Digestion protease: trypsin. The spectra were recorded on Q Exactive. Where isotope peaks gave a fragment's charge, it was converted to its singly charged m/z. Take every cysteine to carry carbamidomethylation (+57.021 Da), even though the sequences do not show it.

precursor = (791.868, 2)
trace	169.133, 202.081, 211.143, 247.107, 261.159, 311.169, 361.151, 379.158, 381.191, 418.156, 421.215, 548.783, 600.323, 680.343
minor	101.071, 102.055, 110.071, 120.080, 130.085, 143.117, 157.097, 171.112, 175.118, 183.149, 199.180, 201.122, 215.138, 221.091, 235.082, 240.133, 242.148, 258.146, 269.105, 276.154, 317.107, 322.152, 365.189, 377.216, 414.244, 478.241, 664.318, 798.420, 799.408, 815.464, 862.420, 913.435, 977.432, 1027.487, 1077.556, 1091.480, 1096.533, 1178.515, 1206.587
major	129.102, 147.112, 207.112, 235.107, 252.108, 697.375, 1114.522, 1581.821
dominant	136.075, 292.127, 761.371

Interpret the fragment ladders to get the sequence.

The precursor is at m/z 791.868, its charge is 2+, and its neutral mass is 1581.721 Da.

Here is the y series, read from the C-terminus and starting from water plus a proton (19.018):
y1 175.118: +156.100 = R
y2 322.152: +147.034 = M(+15.99)
y3 421.215: +99.063 = V
y4 478.241: +57.026 = G
y5 664.318: +186.077 = W
y6 761.371: +97.053 = P
y7 862.420: +101.049 = T
y8 977.432: +115.012 = D
y9 1091.480: +114.048 = N
y10 1178.515: +87.035 = S
Remainder from the last y ion to MH+: 404.21 = unidentified residues

Take a proton (1.007) as the start and read the b series from the N-terminus:
b2 235.107: +234.100 = maybe A + Y, or F + S, or H + P; order not shown
b3 292.127: +57.020 = G

Across the two ladders, b 292.127 to the complement of y 1178.515: 113.09 = L/I

That gives <234.100>GLSNDTPWGVM[+15.9949]R; these steps do not settle the rest. L stands for leucine or isoleucine, which have the same mass.

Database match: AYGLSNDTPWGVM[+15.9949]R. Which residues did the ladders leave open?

The gap of 234.100 is AY, calculated 234.100.
Calculated mass 1581.725 Da; observed 1581.721 Da.

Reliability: very strong, 99%
Fragment assignments: 129.102 (internal GV-CO), 136.075 (Imm-Y), 143.117 (internal GL-CO), 157.097 (internal GV), 171.112 (internal GL), 175.118 (y1), 201.122 (internal LS), 202.081 (internal SN), 207.112 (a2), 221.091 (internal YG), 235.107 (b2), 240.133 (internal GLS-H2O), 247.107 (internal VM[+15.9949]), 258.146 (internal GLS), 292.127 (b3), 317.107 (internal SND), 322.152 (y2), 414.244 (y4-CH4SO), 418.156 (internal SNDT), 421.215 (y3), 478.241 (y4), 600.323 (y5-CH4SO), 664.318 (y5), 697.375 (y6-CH4SO), 761.371 (y6), 798.420 (y7-CH4SO), 862.420 (y7), 977.432 (y8), 1027.487 (y9-CH4SO), 1091.480 (y9), 1114.522 (y10-CH4SO), 1178.515 (y10)